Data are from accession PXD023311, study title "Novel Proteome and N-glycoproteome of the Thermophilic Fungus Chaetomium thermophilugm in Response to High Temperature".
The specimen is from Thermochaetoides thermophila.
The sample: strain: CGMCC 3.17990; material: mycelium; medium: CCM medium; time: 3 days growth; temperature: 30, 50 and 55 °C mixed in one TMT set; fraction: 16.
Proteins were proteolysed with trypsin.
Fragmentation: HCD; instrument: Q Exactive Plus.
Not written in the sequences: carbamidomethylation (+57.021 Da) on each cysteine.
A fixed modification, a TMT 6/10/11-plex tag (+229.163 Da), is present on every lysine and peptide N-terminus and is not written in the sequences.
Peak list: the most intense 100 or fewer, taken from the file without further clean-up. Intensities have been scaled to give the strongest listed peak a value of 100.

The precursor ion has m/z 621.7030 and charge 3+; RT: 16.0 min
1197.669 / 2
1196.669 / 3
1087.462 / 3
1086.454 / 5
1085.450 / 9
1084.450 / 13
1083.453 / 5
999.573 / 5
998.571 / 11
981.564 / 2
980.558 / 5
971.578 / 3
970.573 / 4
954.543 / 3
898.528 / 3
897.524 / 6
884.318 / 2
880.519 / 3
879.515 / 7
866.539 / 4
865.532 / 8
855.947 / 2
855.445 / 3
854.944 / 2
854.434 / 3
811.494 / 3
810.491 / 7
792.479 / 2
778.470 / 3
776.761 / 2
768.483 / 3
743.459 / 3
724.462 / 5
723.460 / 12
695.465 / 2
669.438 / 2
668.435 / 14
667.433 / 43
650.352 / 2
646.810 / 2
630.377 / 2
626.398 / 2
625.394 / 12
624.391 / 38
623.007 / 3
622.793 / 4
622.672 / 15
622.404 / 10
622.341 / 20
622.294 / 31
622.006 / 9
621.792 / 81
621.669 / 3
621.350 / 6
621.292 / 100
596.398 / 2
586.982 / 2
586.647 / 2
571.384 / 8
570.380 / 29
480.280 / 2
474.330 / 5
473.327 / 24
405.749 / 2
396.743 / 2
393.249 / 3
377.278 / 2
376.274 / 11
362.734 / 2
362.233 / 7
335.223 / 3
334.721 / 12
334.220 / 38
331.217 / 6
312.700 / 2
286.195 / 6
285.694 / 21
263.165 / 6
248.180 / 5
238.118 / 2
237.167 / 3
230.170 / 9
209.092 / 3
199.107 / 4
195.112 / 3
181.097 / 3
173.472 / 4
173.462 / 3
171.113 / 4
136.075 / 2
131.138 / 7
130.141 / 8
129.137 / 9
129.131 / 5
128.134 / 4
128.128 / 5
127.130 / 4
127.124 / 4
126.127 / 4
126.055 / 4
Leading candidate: TPPVVSSTPTPPPK
Confidence: 99%
Molecular formula: C80[13C]8H145N17[15N]2O24
Theoretical neutral mass: 1862.0919 Da
Explained intensity: 54%
Bond coverage: 11 of 13
Protein's organism: Chaetomium thermophilum
Neutral mass: 1862.087 Da
Matched peaks: y1 = 376.274; y2 = 473.327; y2++ = 237.167; y3 = 570.380; y3++ = 285.694; y4 = 667.433; y4++ = 334.220; y5 = 768.483; y6 = 865.532; b1 = 331.217; b4 = 624.391; b5 = 723.460; b6 = 810.491; b7 = 897.524; b8 = 998.571; b10 = 1196.669; b6-H2O = 792.479; b7-H2O = 879.515; b8-H2O = 980.558; a4 = 596.398; a5 = 695.465; a8 = 970.573; int. TP-CO = 171.113; int. TP-H2O = 181.097; int. PP = 195.112; int. TP = 199.107; int. PPVV = 393.249; int. PPVVS = 480.280; whole tag = 230.170; tag reporter = 126.127; tag reporter = 127.124; tag reporter = 127.130; tag reporter = 128.128; tag reporter = 128.134; tag reporter = 129.131; tag reporter = 129.137; tag reporter = 130.141; tag reporter = 131.138; y3++ isotope = 286.195; y4++ isotope = 334.721; y4++ 2nd isotope = 335.223; y1 isotope = 377.278; y2 isotope = 474.330; y3 isotope = 571.384; b4 isotope = 625.394; b4 2nd isotope = 626.398; y4 isotope = 668.435; y4 2nd isotope = 669.438; b5 isotope = 724.462; b6 isotope = 811.494; y6 isotope = 866.539; b7-H2O isotope = 880.519; b7 isotope = 898.528; a8 isotope = 971.578; b8-H2O isotope = 981.564; b8 isotope = 999.573; b10 isotope = 1197.669